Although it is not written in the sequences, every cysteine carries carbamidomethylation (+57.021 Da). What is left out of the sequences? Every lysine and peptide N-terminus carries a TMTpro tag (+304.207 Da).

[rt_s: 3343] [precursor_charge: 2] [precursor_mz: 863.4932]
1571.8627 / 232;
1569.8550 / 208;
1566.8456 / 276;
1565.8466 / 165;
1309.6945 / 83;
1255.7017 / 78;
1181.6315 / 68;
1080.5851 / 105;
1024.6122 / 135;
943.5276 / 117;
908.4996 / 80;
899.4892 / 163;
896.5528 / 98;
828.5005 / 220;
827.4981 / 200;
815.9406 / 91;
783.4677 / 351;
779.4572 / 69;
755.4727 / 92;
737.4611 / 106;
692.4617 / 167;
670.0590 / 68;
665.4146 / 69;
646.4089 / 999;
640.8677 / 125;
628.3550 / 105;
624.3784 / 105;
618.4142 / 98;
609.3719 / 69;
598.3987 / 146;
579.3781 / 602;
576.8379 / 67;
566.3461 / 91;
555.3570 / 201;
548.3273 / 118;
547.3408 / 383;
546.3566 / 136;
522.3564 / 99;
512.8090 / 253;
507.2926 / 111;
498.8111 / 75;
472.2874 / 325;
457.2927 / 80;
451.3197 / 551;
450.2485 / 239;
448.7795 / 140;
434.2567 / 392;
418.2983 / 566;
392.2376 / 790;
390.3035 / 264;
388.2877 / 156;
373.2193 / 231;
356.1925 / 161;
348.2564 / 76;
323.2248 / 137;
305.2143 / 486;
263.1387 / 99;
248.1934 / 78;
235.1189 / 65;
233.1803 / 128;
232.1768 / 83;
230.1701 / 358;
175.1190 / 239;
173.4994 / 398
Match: LQTHDIIEVPTR (confidence 99%)
PTMs: only the fixed ones
Chemical formula: C70[13C]7H129N19[15N]2O23
Monoisotopic mass: 1724.9746 Da
Error: -1.6 ppm
Intensity explained: 21%
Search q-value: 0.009
Residues the ladder does not order: T3-D5, I6-E8, P10-T11
Fragment matches: 418.2983 is b1, 305.2143 is cleaved tag, 472.2874 is y4, 390.3035 is a1, 175.1190 is y1, 373.2193 is y3, 827.4981 is y7, 899.4892 is b5, 356.1925 is y3-17, 546.3566 is b2

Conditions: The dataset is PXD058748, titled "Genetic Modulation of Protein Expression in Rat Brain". The sample derives from Rattus norvegicus. Recorded for this sample: material: whole brain. The peptides come from proteins digested with trypsin. Instrument: Orbitrap Fusion, HCD.